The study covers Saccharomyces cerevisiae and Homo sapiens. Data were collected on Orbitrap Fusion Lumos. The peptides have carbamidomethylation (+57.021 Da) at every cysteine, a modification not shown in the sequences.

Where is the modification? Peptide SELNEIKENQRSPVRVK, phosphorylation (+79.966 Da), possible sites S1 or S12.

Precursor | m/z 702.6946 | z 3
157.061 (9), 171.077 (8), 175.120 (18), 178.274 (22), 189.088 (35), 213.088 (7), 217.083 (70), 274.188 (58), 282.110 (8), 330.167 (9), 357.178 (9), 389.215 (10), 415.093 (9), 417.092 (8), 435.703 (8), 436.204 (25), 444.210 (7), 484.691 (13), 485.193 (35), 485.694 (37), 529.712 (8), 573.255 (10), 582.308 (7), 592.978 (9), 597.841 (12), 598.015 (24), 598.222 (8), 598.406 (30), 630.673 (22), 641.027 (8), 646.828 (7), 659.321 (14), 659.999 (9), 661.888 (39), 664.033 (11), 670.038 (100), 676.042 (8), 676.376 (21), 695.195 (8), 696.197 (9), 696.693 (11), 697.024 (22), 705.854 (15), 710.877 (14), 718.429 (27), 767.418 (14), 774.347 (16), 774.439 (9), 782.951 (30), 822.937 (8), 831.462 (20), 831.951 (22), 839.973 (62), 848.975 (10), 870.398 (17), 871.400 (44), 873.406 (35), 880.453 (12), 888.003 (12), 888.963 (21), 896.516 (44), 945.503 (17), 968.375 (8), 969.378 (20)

The modified residue is S12: SELNEIKENQRS(+79.97)PVRVK. S12 accounts for b2 at 217.083, y14++ at 888.963 and y15++ at 945.503, which S1 cannot do.

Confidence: high
Matched peaks: 670.038 = parent-H3PO4+++; 217.083 = b2; 839.973 = y14-H3PO4++; 896.516 = y15-H3PO4++; 661.888 = y11-H3PO4++; 189.088 = a2; 598.406 = y5; 782.951 = y13-H3PO4++; 718.429 = y12-H3PO4++; 630.673 = y15+++; 697.024 = parent-NH3+++; 888.963 = y14++; 945.503 = y15++; 705.854 = b12-H3PO4++; 767.418 = y12++; 710.877 = y11++; 880.453 = y14-NH3++; 597.841 = y10-H3PO4++; 696.693 = parent-H2O+++; 573.255 = b5; 357.178 = internal ELN; 330.167 = b3; 592.978 = y14+++; 822.937 = y13-H2O++; 444.210 = b4; 582.308 = y9++; 646.828 = y10++